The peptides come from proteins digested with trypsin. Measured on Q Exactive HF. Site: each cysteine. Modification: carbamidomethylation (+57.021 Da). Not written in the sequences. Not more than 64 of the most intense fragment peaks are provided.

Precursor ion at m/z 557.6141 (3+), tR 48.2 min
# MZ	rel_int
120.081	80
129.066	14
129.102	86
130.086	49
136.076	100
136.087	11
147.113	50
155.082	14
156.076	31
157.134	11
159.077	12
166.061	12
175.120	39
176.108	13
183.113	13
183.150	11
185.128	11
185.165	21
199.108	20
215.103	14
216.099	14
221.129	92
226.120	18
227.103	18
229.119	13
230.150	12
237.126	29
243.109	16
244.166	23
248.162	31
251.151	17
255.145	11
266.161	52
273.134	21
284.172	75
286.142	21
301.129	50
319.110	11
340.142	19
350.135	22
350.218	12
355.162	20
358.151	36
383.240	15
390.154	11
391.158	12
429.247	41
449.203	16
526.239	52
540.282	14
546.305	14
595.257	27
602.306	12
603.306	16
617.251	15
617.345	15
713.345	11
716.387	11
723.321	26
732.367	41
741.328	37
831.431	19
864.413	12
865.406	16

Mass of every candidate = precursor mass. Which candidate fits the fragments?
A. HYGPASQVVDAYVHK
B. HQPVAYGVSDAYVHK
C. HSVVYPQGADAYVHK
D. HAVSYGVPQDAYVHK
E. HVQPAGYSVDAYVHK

A
The number of matched b and y ions is 11 for A, 6 for B, 6 for C, 6 for D and 7 for E.

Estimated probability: 0.99
Peak identities: 147.11 (y1); 284.17 (y2); 383.24 (y3); 546.31 (y4); 617.35 (y5); 732.37 (y6); 831.43 (y7); 301.13 (b2); 358.15 (b3); 526.24 (b5); 741.33 (b7); 129.10 (y1-H2O); 130.09 (y1-NH3); 266.16 (y2-H2O); 340.14 (b3-H2O); 595.26 (b6-H2O); 723.32 (b7-H2O); 273.13 (a2); 226.12 (int. GPA); 286.14 (int. VDA); 350.14 (int. DAY); 449.20 (int. VDAY); 136.08 (immonium Y)